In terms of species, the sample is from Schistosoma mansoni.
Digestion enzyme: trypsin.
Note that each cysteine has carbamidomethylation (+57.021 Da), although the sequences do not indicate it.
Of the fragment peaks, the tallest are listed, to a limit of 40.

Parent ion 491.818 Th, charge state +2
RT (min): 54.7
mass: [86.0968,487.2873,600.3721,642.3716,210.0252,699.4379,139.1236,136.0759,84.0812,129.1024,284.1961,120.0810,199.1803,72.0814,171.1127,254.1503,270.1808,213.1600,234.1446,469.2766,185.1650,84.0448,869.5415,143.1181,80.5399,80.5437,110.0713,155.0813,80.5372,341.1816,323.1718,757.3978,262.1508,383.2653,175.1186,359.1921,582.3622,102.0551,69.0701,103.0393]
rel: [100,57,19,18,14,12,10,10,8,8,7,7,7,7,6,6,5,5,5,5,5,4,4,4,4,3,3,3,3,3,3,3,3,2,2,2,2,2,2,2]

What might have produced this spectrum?
LGIVIPGVSK - near certain, 99%

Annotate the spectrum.
  72.0814 imm. V
  84.0812 imm. K-17
  86.0968 imm. L/I
  129.1024 y1-18
  143.1181 a2
  155.0813 int. PG
  171.1127 b2
  185.1650 int. IV-28
  213.1600 int. IV
  234.1446 y2
  254.1503 int. PGV
  270.1808 int. GIV
  284.1961 b3
  341.1816 int. PGVS
  383.2653 b4
  469.2766 y5-18
  487.2873 y5
  582.3622 y6-18
  600.3721 y6
  699.4379 y7
  869.5415 y9

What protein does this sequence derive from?
Laminin subunit alpha-1 (A0A5K4FDV5), residues 2983 to 2992.